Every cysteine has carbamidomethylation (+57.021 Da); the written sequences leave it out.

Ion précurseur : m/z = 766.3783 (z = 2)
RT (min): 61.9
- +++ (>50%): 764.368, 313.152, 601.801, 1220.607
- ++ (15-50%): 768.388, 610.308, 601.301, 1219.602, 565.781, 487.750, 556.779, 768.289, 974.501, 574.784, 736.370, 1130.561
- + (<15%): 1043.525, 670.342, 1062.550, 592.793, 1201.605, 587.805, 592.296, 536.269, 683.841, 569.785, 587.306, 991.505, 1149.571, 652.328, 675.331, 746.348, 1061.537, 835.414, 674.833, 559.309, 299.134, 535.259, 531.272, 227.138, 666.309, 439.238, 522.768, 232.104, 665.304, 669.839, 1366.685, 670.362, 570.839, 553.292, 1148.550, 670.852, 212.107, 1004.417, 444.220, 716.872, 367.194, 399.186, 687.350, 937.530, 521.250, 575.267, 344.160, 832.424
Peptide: ASAPNSHVPLSSAFF [confident]
Theoretical neutral mass: 1530.7467 Da
Error: -3.0 ppm
Share of listed intensity explained: 63%
Bond coverage: 8 of 14
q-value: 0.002
Peptide ends: one end was not made by the enzyme
Order taken from the database: A1-S2, A3-H7, P9-L10
Identified fragments: 212.107 is b3-H2O, 299.134 is int(PNS), 313.152 is y2, 487.750 is b10^2, 522.768 is b11-NH3^2, 531.272 is b11^2, 535.259 is int(PNSHV), 565.781 is b12-H2O^2, 574.784 is b12^2, 601.301 is b13-H2O^2, 601.801 is b13-NH3^2, 610.308 is b13^2, 665.304 is b7, 674.833 is b14-H2O^2, 675.331 is b14-NH3^2, 683.841 is b14^2, 687.350 is y13^2, 736.370 is a8, 746.348 is b8-H2O, 764.368 is b8, 768.388 is y7, 974.501 is b10, 1043.525 is b11-H2O, 1061.537 is b11, 1130.561 is b12-H2O, 1148.550 is b12, 1201.605 is b13-H2O, 1219.602 is b13, 1366.685 is b14

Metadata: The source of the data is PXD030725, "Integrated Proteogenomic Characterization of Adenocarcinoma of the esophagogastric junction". The sample derives from Homo sapiens. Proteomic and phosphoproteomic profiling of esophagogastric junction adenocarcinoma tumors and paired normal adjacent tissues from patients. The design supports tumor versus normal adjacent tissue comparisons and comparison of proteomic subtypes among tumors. Sample conditions: material: esophagogastric junction tissue. Enzyme: trypsin. Note that the instrument was autoflex.